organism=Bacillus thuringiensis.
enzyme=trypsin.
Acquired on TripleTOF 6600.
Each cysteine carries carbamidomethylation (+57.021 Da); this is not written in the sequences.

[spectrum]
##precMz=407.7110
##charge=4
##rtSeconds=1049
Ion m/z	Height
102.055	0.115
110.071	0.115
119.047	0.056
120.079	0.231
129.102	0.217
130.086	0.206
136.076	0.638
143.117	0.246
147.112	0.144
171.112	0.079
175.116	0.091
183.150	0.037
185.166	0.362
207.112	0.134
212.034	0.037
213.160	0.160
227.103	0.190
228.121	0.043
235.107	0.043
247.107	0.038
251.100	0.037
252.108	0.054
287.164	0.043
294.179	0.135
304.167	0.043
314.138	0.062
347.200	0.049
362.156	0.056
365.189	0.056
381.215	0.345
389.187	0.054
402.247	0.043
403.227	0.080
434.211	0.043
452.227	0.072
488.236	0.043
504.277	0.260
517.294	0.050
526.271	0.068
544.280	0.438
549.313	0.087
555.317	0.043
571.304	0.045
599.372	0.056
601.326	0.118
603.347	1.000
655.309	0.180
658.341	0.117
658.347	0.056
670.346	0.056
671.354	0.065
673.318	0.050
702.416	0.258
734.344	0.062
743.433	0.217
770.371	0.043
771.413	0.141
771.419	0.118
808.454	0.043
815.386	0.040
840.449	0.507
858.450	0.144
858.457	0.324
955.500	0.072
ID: GIVHHNISPEYSFK
Estimated confidence: very high
Theoretical neutral mass: 1626.8154 Da
Bonds covered: 9 of 13
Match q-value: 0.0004
Order taken from the database: G1-I2, V3-N6
Interpreted peaks: 136.076: imm Y, 840.449: b8-H2O, 544.280: y4, 185.166: internal IV-CO, 381.215: y3, 858.457: b8, 143.117: a2, 120.079: imm F, 129.102: y1-H2O, 743.433: a7, 130.086: y1-NH3, 227.103: internal PE, 655.309: y5-H2O, 213.160: internal IV, 147.112: y1, 294.179: y2, 207.112: internal SF-CO, 771.419: b7, 658.341: b6, 110.071: imm H, 102.055: imm E, 171.112: b2, 955.500: b9, 452.227: internal HNIS, 526.271: y4-H2O, 252.108: internal HN, 673.318: y5, 235.107: internal SF, 488.236: internal VHHN, 770.371: y6, 251.100: internal YS